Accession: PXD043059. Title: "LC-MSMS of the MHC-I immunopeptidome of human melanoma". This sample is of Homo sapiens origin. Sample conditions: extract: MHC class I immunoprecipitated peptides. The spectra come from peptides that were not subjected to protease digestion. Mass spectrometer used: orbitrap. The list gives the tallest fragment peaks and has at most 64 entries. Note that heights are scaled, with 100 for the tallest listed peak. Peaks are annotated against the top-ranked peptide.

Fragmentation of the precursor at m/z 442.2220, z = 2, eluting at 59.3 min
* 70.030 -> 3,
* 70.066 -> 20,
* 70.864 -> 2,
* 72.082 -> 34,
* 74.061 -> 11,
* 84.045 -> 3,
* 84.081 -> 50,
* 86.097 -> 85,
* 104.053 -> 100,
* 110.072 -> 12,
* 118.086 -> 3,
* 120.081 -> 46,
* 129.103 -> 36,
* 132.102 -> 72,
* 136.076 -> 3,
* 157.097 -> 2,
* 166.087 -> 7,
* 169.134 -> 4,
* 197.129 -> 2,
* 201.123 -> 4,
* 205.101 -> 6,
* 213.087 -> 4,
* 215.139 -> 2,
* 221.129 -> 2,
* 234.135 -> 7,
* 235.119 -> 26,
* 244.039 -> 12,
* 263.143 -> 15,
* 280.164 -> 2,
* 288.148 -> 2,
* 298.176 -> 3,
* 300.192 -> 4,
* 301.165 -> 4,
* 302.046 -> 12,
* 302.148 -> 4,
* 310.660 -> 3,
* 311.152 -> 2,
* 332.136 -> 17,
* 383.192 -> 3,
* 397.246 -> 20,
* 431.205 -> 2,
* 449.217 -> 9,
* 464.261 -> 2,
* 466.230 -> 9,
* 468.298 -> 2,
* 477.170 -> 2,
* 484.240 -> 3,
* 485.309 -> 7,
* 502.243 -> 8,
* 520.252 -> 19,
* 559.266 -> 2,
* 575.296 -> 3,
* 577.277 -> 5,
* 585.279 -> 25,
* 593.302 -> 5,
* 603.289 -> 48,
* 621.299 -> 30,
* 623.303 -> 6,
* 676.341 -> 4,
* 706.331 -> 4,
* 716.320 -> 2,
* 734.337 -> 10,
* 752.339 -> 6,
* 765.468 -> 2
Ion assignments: [(70.066, "imm. P"), (72.082, "imm. V"), (74.061, "imm. T"), (86.097, "imm. L/I"), (104.053, "imm. M"), (110.072, "imm. H"), (132.102, "y(1)"), (213.087, "int. PD"), (235.119, "b(2)"), (263.143, "y(2)"), (302.148, "b(6)-H2O^2"), (311.152, "b(6)^2"), (332.136, "b(3)-H2O"), (383.192, "int. PDVA"), (431.205, "b(4)-H2O"), (449.217, "b(4)"), (484.240, "int. PDVAT"), (502.243, "b(5)-H2O"), (520.252, "b(5)"), (593.302, "a(6)"), (603.289, "b(6)-H2O"), (621.299, "b(6)"), (752.339, "b(7)")]
Best candidate: HPDVATML
Match probability: 99%
Modifications: none | Calculated monoisotopic mass: 882.4269 Da | Share of listed intensity explained: 62% | Backbone bonds with an ion: 5 of 7 | Residues whose order the peaks leave open: H1-P2, D3-V4